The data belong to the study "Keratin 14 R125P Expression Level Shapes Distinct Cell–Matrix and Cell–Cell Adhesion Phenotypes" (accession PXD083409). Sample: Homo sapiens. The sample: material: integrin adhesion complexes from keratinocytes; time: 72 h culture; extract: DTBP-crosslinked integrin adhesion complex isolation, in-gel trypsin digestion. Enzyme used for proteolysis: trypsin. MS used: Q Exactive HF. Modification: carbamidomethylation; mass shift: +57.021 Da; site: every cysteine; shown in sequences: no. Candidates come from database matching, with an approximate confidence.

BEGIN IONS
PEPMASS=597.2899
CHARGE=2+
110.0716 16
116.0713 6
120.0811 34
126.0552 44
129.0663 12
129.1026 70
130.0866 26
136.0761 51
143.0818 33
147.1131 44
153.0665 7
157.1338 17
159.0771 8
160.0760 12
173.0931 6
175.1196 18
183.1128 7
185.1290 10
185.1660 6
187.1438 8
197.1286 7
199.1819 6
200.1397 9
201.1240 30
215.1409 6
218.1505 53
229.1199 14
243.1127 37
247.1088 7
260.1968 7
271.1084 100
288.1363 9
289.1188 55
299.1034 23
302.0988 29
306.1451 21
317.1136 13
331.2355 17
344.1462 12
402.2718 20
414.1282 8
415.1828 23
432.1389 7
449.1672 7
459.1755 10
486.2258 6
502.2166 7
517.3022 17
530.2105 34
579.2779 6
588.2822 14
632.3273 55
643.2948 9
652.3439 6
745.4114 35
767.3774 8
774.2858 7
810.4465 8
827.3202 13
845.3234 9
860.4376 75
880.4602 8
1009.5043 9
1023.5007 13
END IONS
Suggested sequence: [Acetyl]-QYDIDDAIAK
How sure: more likely than not
Alternatives: n/a
Neutral mass: 1192.565 Da
Peak identities: y1 at 147.1131; y2 at 218.1505; y3 at 331.2355; y4 at 402.2718; y5 at 517.3022; y6 at 632.3273; y7 at 745.4114; y8 at 860.4376; y9 at 1023.5007; b3 at 449.1672; y1-18 at 129.1026; y1-17 at 130.0866; y2-18 at 200.1397; y2-17 at 201.1240; b2-17 at 317.1136; b3-17 at 432.1389; a1 at 143.0818; a2 at 306.1451; precursor-18^2 at 588.2822; int. AI-28 at 157.1338; int. AI at 185.1290; int. DI at 229.1199; int. DDA at 302.0988; int. DID at 344.1462; int. IDDA at 415.1828; int. DIDD at 459.1755; imm Y at 136.0761